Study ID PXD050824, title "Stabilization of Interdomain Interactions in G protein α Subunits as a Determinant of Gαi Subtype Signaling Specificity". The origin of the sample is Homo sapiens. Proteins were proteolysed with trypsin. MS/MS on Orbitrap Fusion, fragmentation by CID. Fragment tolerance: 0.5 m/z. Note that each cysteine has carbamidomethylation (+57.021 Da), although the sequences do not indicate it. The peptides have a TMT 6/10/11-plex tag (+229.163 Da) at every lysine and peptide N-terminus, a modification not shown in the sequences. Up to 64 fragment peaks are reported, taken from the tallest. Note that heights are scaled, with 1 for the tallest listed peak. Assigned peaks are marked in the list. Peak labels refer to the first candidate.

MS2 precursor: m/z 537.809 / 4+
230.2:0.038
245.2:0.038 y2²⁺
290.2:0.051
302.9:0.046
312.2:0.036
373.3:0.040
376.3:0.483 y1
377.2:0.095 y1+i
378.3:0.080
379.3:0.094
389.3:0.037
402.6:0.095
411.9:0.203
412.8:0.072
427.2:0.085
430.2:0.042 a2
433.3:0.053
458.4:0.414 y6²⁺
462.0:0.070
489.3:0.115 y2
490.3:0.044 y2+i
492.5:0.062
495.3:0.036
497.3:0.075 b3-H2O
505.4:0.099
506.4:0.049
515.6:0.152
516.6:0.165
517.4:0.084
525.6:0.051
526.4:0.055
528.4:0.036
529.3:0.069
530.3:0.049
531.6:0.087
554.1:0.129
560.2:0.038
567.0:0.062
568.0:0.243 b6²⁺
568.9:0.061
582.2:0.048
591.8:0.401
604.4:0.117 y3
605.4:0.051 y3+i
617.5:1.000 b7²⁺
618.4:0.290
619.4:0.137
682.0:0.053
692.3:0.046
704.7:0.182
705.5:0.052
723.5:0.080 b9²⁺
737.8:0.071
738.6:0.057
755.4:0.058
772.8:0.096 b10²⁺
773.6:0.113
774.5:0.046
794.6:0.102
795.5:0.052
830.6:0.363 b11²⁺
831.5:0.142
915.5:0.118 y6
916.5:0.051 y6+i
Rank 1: VEGDM[Oxidation]KVPDVDIK
How sure: near certain
PTMs: oxidation on M5
Elemental formula: C86[13C]12H165N18[15N]3O29S
Calculated mass: 2147.2116 Da
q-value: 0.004
Protein match: Neuroblast differentiation-associated protein AHNAK (AHNAK, Q09666)
Protein positions: 3116-3128
Species: Homo sapiens
Neutral mass: 2147.207 Da